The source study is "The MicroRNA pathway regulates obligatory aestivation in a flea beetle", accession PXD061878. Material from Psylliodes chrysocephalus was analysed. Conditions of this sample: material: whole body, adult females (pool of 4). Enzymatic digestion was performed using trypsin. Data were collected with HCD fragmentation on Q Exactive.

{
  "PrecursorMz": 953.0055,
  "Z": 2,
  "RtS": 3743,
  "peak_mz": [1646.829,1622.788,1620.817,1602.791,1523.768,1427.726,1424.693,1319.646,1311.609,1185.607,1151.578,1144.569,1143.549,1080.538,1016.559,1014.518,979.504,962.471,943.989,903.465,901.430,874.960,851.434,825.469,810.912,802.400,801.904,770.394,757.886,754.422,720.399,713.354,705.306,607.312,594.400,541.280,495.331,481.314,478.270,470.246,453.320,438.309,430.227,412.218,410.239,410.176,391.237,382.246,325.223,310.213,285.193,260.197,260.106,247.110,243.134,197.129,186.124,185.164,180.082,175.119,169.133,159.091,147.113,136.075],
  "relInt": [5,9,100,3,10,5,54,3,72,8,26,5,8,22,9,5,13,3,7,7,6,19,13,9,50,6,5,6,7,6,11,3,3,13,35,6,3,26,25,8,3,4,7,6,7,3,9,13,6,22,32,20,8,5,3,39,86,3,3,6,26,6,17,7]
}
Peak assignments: 147.113 (y1); 260.197 (y2); 391.237 (y3); 478.270 (y4); 607.312 (y5); 720.399 (y6); 851.434 (y7); 979.504 (y8); 1080.538 (y9); 1151.578 (y10); 1311.609 (y11); 1424.693 (y12); 1523.768 (y13); 1620.817 (y14); 810.912 (y14^2); 874.960 (y15^2); 903.465 (y16^2); 285.193 (b3); 382.246 (b4); 481.314 (b5); 594.400 (b6); 754.422 (b7); 825.469 (b8); 1185.607 (b11); 1427.726 (b13); 757.886 (b14^2); 962.471 (y8-NH3); 1602.791 (y14-H2O); 801.904 (y14-H2O^2); 802.400 (y14-NH3^2); 453.320 (a5); 943.989 (p-H2O^2); 169.133 (internal PV-CO); 186.124 (internal GK); 197.129 (internal PV); 243.134 (internal LE); 260.106 (internal QM); 310.213 (internal PVI); 325.223 (internal KPV); 438.309 (internal KPVI); 470.246 (internal PVIC(cam)); 541.280 (internal PVIC(cam)A)
Best match: VGKPVIC(cam)ATQMLESMIK [99%]
Mods: carbamidomethylation on C7 | Intensity explained: 88% | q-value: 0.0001 | From protein: Pyruvate kinase (PSYICH_LOCUS8214, A0A9P0GF63) | Residues: 359-375 | Taxon: Psylliodes chrysocephalus | Observed mass: 1903.996 Da | Residues the ladder does not order: none